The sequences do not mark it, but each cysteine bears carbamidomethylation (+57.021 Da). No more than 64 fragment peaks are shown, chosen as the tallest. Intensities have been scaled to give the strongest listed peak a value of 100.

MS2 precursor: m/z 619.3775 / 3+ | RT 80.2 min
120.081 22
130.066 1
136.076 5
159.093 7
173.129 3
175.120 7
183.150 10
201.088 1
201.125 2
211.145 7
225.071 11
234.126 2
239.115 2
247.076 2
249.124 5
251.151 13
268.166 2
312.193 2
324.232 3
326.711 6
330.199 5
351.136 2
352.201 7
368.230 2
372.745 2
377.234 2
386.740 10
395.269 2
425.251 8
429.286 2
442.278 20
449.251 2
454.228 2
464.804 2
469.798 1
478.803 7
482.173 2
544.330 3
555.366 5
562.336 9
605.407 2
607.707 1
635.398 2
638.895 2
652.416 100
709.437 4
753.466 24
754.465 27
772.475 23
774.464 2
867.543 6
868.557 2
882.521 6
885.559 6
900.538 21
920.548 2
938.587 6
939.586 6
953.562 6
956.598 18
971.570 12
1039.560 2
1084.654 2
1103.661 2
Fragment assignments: 120.08 immonium F, 175.12 y1, 183.15 internal-PL-CO, 211.15 internal-PL, 239.12 internal-HT, 249.12 internal-FT, 251.15 b2, 268.17 internal-PAV, 312.19 internal-TPL, 324.23 internal-LPL, 326.71 y6++, 330.20 b6++, 352.20 b3, 368.23 y7-H2O++, 377.23 y7++, 386.74 b7++, 395.27 internal-PLLA, 425.25 y4-NH3, 442.28 y4, 449.25 b4, 469.80 b9-H2O++, 478.80 b9++, 544.33 b5-H2O, 555.37 y5, 562.34 b5, 605.41 internal-PLPLLA, 638.90 y12-H2O++, 652.42 y6, 753.47 y7, 754.47 b7-H2O, 772.48 b7, 867.54 b8-H2O, 882.52 y8-H2O, 885.56 b8, 900.54 y8, 938.59 b9-H2O, 939.59 b9-H2O 13C, 953.56 y9-H2O, 956.60 b9, 971.57 y9, 1084.65 y10, 1103.66 b10
Interpretation: LHTPLPLLAFTPLPAVR, 0.99
Chemical formula: C90H146N22O20 | Calculated monoisotopic mass: 1855.1084 Da | Cleavages seen: 13 of 16 | Observed mass: 1855.111 Da | Order not shown by the fragments: L1-H2, P14-V16

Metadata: Digestion enzyme: trypsin. Instrument: Q Exactive (fragmentation by HCD).